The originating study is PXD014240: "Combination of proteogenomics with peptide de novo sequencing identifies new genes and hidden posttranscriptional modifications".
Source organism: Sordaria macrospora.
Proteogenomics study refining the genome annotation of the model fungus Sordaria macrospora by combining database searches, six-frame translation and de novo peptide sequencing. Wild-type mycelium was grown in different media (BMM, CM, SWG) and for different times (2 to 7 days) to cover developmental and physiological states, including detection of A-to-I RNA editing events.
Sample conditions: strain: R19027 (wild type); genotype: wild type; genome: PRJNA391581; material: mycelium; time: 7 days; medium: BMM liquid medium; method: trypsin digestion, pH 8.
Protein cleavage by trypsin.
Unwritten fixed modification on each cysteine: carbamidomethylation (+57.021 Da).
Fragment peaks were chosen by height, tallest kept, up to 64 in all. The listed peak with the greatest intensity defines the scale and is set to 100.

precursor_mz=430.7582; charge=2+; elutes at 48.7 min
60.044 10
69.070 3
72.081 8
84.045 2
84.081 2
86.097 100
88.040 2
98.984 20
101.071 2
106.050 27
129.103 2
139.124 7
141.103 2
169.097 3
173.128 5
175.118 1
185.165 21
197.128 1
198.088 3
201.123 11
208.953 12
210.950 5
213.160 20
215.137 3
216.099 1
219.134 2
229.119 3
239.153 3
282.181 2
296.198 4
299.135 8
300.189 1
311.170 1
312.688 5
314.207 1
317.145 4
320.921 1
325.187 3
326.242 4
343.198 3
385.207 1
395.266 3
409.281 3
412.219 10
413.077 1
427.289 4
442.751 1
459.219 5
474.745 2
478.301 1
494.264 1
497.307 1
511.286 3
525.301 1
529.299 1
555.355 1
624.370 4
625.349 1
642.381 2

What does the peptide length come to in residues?
Residue count: 8.

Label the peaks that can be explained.
106.050 y1 +S
219.134 y2 +I
213.160 b2 +LV
326.242 b3 +I
427.289 b4 +T
555.355 b5 +Q
642.381 b6 +S
88.040 y1-H2O
201.123 y2-H2O
409.281 b4-H2O
624.370 b6-H2O
625.349 b6-NH3
185.165 a2
197.128 internal IT-H2O
198.088 internal QS-H2O
215.137 internal IT
216.099 internal QS
296.198 internal VIT-H2O
299.135 internal TQS-H2O
314.207 internal VIT
317.145 internal TQS
325.187 internal ITQ-H2O
343.198 internal ITQ
60.044 imm. S
72.081 imm. V
84.045 imm. Q-NH3
86.097 imm. L/I
101.071 imm. Q

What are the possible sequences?
LVITQSIS (0.99)

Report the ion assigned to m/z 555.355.
What appears at m/z 555.355 is b5, namely the first 5 residues (LVITQ), charge 1+.